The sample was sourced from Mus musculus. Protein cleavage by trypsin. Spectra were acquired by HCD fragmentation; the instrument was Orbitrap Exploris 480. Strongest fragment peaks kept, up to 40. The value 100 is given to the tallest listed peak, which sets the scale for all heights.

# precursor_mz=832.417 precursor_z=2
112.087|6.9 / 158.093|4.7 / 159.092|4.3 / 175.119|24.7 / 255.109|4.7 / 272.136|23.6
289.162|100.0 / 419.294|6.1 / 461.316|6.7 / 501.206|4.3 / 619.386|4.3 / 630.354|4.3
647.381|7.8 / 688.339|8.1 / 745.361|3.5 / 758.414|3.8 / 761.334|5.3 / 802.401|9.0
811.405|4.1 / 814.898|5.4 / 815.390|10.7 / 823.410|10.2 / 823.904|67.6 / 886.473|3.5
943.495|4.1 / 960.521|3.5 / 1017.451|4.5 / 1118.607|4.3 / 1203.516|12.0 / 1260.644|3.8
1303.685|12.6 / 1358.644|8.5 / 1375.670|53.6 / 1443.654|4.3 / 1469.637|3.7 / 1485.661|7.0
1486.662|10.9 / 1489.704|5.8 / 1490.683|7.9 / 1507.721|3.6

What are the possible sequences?
  [TMTpro]-RGEQQGWNDNR (prob. 99%)

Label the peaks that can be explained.
112.087 imm(R-NH3); 158.093 y(1)-NH3; 159.092 imm(W); 175.119 y(1); 272.136 y(2)-NH3; 289.162 y(2); 461.316 b(1); 501.206 y(4)-NH3; 619.386 a(3); 630.354 b(3)-NH3; 647.381 b(3); 688.339 b(9)^2+; 745.361 b(10)^2+; 758.414 b(4)-NH3; 761.334 y(6); 823.410 precursor-H2O^2+; 823.904 precursor-NH3^2+; 886.473 b(5)-NH3; 943.495 b(6)-NH3; 960.521 b(6); 1017.451 y(8); 1203.516 y(10); 1260.644 b(8); 1358.644 b(9)-NH3; 1375.670 b(9); 1489.704 b(10)

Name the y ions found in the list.
y1, y2, y6, y8 and y10.

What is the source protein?
Intracellular hyaluronan-binding protein 4 (Habp4, Q9JKS5), residues 123 to 133.

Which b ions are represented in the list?
b1, b3, b6, b8, b9 and b10.